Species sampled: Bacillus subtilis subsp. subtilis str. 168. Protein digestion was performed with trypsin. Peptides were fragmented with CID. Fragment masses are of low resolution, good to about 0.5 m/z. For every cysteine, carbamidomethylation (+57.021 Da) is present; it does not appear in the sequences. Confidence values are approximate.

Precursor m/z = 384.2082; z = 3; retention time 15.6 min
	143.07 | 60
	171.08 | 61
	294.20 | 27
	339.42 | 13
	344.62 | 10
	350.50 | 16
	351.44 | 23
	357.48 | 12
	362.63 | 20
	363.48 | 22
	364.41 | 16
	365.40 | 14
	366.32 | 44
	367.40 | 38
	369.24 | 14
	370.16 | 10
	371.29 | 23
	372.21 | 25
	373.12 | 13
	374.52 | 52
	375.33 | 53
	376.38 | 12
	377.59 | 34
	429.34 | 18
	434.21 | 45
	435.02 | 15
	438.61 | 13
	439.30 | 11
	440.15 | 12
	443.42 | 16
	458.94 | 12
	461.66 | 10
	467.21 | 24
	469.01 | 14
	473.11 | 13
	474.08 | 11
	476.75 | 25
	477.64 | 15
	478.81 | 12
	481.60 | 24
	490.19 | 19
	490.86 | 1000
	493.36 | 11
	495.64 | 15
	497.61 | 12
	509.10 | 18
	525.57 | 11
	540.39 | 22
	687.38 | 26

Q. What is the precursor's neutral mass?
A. Multiplying (m/z − 1.00728) by 3 gives a neutral mass of 1149.603 Da.

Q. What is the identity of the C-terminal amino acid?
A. K, that is, lysine.

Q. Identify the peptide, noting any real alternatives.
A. AVLSKQDDFK [0.98]

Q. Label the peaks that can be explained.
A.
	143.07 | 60 a(2)
	171.08 | 61 b(2)
	294.20 | 27 y(2)
	339.42 | 13 ?
	344.62 | 10 ?
	350.50 | 16 ?
	351.44 | 23 ?
	357.48 | 12 ?
	362.63 | 20 ?
	363.48 | 22 ?
	364.41 | 16 ?
	365.40 | 14 ?
	366.32 | 44 ?
	367.40 | 38 ?
	369.24 | 14 ?
	370.16 | 10 ?
	371.29 | 23 b(4)
	372.21 | 25 ?
	373.12 | 13 ?
	374.52 | 52 ?
	375.33 | 53 ?
	376.38 | 12 ?
	377.59 | 34 ?
	429.34 | 18 ?
	434.21 | 45 y(7)^2
	435.02 | 15 ?
	438.61 | 13 ?
	439.30 | 11 ?
	440.15 | 12 ?
	443.42 | 16 ?
	458.94 | 12 ?
	461.66 | 10 ?
	467.21 | 24 ?
	469.01 | 14 ?
	473.11 | 13 ?
	474.08 | 11 ?
	476.75 | 25 ?
	477.64 | 15 ?
	478.81 | 12 ?
	481.60 | 24 ?
	490.19 | 19 ?
	490.86 | 1000 y(8)^2
	493.36 | 11 ?
	495.64 | 15 ?
	497.61 | 12 ?
	509.10 | 18 ?
	525.57 | 11 ?
	540.39 | 22 y(9)^2
	687.38 | 26 ?

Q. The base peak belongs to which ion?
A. m/z 490.86 = y(8)^2; the last 8 residues (LSKQDDFK), charge 2+.

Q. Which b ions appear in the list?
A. b2 and b4.

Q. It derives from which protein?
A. Uncharacterized protein YkzS (ykzS, C0H405), residues 33 to 42.

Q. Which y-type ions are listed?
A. y2, y7, y8 and y9.